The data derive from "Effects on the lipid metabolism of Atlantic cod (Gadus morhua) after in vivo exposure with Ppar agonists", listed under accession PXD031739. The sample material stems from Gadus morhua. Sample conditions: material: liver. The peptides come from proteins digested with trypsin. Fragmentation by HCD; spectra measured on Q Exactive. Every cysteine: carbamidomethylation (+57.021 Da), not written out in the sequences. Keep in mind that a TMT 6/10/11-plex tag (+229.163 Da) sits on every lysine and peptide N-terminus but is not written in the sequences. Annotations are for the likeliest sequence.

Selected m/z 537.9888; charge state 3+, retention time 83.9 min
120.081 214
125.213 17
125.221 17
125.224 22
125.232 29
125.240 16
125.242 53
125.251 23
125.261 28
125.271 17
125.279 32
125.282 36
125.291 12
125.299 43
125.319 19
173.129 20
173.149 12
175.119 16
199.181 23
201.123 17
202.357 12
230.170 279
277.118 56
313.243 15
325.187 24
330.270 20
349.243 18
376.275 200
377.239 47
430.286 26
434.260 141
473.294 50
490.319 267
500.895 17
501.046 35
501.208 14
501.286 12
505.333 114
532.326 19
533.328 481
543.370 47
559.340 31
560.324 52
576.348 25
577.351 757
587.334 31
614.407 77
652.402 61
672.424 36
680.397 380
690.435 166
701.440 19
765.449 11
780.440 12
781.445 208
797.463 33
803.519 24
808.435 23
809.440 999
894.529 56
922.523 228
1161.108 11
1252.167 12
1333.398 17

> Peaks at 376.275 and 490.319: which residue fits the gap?
The spacing of 114.044 matches asparagine (N), whose residue mass is 114.043.

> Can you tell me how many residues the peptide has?
Its length is 10 residues.

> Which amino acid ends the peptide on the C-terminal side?
K (lysine).

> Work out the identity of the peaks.
imm(F): 120.08
int(LS-CO): 173.13
int(LS): 201.12
cleaved tag: 230.17
int(FE): 277.12
a1: 349.24
y1: 376.28
b1: 377.24
b2: 434.26
y2-NH3: 473.29
y2: 490.32
a3: 505.33
b3: 533.33
y3-H2O: 559.34
y3-NH3: 560.32
y3: 577.35
a4: 652.40
y4-H2O: 672.42
b4: 680.40
y4: 690.44
a5: 781.45
y5: 803.52
b5: 809.44
a6: 894.53
b6: 922.52

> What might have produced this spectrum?
FGVFELLSNK [0.99]

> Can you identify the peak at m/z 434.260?
The ion observed at m/z 434.260 is b2. It represents the first 2 residues (FG), charge 1+.